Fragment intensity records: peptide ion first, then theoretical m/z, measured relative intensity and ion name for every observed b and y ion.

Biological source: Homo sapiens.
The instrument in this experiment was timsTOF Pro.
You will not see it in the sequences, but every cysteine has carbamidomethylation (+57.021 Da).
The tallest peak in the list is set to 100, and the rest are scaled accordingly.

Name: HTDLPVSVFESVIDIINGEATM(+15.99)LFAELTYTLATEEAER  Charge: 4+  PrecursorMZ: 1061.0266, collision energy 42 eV
304.162, 58 (y2);
375.199, 34 (y3);
425.227, 83 (b8^2);
467.225, 64 (b4);
504.241, 100 (y4);
563.282, 59 (b10^2);
564.278, 45 (b5);
591.786, 58 (y10^2);
606.798, 48 (b11^2);
633.284, 12 (y5);
642.309, 71 (y11^2);
656.333, 83 (b12^2);
663.346, 52 (b6);
698.851, 53 (y12^2);
712.875, 97 (b13^2);
734.332, 46 (y6);
750.378, 62 (b7);
770.388, 67 (b14^2);
805.369, 45 (y7);
826.930, 69 (b15^2);
849.446, 35 (b8);
883.472, 76 (b16^2);
918.453, 46 (y8);
928.967, 21 (y16^2);
940.494, 83 (b17^2);
969.004, 59 (b18^2);
996.515, 40 (b9);
1002.485, 28 (y17^2);
1019.500, 51 (y9);
1053.009, 64 (y18^2);
1125.557, 34 (b10);
1181.560, 31 (y21^2);
1182.564, 44 (y10);
1212.589, 26 (b11);
1238.581, 32 (y22^2);
1283.611, 43 (y11);
1311.658, 40 (b12);
1396.695, 31 (y12);
1424.742, 25 (b13);
1465.721, 37 (y26^2)

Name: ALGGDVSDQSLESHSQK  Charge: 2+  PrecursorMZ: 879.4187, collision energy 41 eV
362.203, 59 (y3);
499.262, 26 (y4);
513.267, 34 (b6);
586.294, 10 (y5);
715.326, 33 (b8);
715.337, 100 (y6);
915.453, 21 (y8);
930.416, 57 (b10);
1172.543, 5 (b12)

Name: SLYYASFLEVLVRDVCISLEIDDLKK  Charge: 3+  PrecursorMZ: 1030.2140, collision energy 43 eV
364.187, 37 (b3);
527.250, 38 (b4);
598.287, 51 (b5);
667.355, 100 (y11^2);
901.988, 37 (y15^2);
945.472, 12 (b8);
1246.177, 29 (y21^2);
1363.228, 27 (y23^2)

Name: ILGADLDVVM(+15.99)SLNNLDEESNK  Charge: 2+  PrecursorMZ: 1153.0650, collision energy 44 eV
284.197, 99 (b3);
348.188, 72 (y3);
583.345, 51 (b6);
606.273, 43 (y5);
698.372, 48 (b7);
721.300, 52 (y6);
797.440, 37 (b8);
896.509, 100 (b9);
948.427, 41 (y8);
1043.544, 57 (b10);
1409.621, 41 (y12)

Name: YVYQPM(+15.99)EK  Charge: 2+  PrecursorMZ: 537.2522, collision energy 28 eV
263.139, 25 (b2);
423.191, 14 (y3);
426.202, 12 (b3);
520.244, 100 (y4);
554.261, 14 (b4);
648.302, 14 (y5);
811.365, 35 (y6);
910.434, 6 (y7)

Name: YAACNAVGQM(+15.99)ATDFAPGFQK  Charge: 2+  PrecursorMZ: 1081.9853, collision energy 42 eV
275.171, 39 (y2);
479.261, 26 (y4);
576.314, 35 (y5);
580.218, 15 (b5);
647.351, 24 (y6);
651.255, 32 (b6);
750.324, 21 (b7);
794.420, 22 (y7);
807.345, 36 (b8);
909.446, 36 (y8);
935.404, 16 (b9);
1010.494, 9 (y9);
1081.531, 26 (y10);
1082.439, 100 (b10);
1228.567, 18 (y11);
1512.715, 11 (y14);
1516.620, 3 (b14)

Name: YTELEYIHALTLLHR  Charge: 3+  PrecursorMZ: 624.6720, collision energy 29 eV
265.118, 75 (b2);
269.677, 44 (y4^2);
312.178, 56 (y2);
320.200, 61 (y5^2);
394.161, 40 (b3);
425.262, 29 (y3);
480.791, 50 (y8^2);
507.245, 49 (b4);
525.251, 100 (b8^2);
537.333, 28 (y9^2);
538.346, 62 (y4);
560.769, 58 (b9^2);
618.864, 54 (y10^2);
636.288, 50 (b5);
639.394, 76 (y5);
683.385, 46 (y11^2);
739.928, 64 (y12^2);
752.478, 43 (y6);
799.351, 47 (b6);
804.449, 62 (y13^2);
823.515, 29 (y7);
854.973, 86 (y14^2);
912.435, 10 (b7);
960.574, 15 (y8);
1073.658, 39 (y9)

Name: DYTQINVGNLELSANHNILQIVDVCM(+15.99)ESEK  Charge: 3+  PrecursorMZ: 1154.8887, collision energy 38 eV
508.204, 56 (b4);
799.296, 62 (y6);
834.399, 60 (b7);
891.421, 82 (b8);
898.365, 49 (y7);
972.961, 100 (y16^2);
1225.637, 65 (b22^2);
1315.133, 72 (y23^2);
1353.603, 82 (y11);
1421.689, 77 (y25^2)